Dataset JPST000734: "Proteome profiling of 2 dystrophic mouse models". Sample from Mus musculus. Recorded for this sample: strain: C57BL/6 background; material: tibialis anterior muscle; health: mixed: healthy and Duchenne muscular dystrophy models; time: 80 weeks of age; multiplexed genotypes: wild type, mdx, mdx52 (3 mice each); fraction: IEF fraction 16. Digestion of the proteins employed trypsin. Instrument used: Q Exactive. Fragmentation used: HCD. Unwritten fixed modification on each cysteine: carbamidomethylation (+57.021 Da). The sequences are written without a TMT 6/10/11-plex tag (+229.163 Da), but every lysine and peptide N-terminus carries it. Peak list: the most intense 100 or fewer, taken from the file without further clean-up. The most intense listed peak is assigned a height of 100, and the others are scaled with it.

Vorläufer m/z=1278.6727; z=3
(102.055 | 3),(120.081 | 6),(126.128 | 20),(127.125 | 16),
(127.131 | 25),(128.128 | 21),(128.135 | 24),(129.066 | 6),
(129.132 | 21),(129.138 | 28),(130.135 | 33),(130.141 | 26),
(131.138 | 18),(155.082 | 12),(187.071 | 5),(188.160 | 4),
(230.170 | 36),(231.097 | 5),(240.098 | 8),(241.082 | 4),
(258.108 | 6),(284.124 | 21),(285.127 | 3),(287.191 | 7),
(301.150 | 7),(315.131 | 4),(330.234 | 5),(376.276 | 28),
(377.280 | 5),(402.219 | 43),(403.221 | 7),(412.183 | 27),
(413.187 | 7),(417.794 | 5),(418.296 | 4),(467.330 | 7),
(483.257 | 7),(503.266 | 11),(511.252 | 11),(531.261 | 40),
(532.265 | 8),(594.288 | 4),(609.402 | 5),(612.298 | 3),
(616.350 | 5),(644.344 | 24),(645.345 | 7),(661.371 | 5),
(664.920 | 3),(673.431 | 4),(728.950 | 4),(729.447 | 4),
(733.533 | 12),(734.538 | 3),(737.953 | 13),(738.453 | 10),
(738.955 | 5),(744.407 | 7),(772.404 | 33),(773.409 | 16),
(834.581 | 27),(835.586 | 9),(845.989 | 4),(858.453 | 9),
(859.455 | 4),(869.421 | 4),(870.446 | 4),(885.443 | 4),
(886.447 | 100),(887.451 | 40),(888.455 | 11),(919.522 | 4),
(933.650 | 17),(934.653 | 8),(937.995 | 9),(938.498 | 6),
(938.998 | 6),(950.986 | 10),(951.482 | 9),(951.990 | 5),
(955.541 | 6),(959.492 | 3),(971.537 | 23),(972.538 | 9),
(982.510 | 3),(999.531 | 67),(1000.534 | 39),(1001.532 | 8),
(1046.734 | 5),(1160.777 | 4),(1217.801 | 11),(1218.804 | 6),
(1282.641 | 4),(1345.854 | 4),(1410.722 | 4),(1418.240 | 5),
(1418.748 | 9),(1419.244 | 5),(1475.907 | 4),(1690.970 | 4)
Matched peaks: 376.276: y(1) +K; 733.533: y(2) +K; 834.581: y(3) +T; 417.794: y(3)(2+); 933.650: y(4) +V; 467.330: y(4)(2+); 1046.734: y(5) +I; 1160.777: y(6) +N; 1217.801: y(7) +G; 609.402: y(7)(2+); 1345.854: y(8) +Q; 673.431: y(8)(2+); 737.953: y(9)(2+) +E; 1690.970: y(11) +TD; 845.989: y(11)(2+); 919.522: y(12)(2+) +F; 1418.240: y(21)(2+); 287.191: b(1) +G; 402.219: b(2) +D; 531.261: b(3) +E; 644.344: b(4) +L; 772.404: b(5) +Q; 886.447: b(6) +N; 999.531: b(7) +I; 1282.641: b(10) +PGE; 664.920: y(8)-NH3(2+); 728.950: y(9)-H2O(2+); 869.421: b(6)-NH3; 982.510: b(7)-NH3; 503.266: a(3); 616.350: a(4); 744.407: a(5); 858.453: a(6); 971.537: a(7); 155.082: internal PG; 187.071: internal GE; 231.097: internal TE; 240.098: internal EQ-H2O; 258.108: internal EQ; 284.124: internal PGE; 315.131: internal GEQ; 412.183: internal PGEQ; 511.252: internal PGEQV; 612.298: internal PGEQVT; 102.055: immonium E; 120.081: immonium F; 230.170: tag ion; 126.128: reporter; 127.125: reporter; 127.131: reporter; 128.128: reporter; 128.135: reporter; 129.132: reporter; 129.138: reporter; 130.135: reporter; 130.141: reporter; 131.138: reporter; 285.127: internal PGE isotope; 377.280: y(1) isotope; 403.221: b(2) isotope; 413.187: internal PGEQ isotope; 418.296: y(3)(2+) isotope; 532.265: b(3) isotope; 645.345: b(4) isotope; 729.447: y(9)-H2O(2+) isotope; 734.538: y(2) isotope; 738.453: y(9)(2+) isotope; 738.955: y(9)(2+) 2nd isotope; 773.409: b(5) isotope; 835.586: y(3) isotope; 859.455: a(6) isotope; 887.451: b(6) isotope; 888.455: b(6) 2nd isotope; 934.653: y(4) isotope; 972.538: a(7) isotope; 1000.534: b(7) isotope; 1001.532: b(7) 2nd isotope; 1218.804: y(7) isotope; 1418.748: y(21)(2+) isotope; 1419.244: y(21)(2+) 2nd isotope
Peptide call: GDELQNIPGEQVTEEQFTDEQGNIVTKK - 99%
Modified residues: only the fixed ones
Matched intensity: 91%
Backbone bonds with an ion: 19 of 27
Source protein: Ankyrin-1 (Ank1, Q02357)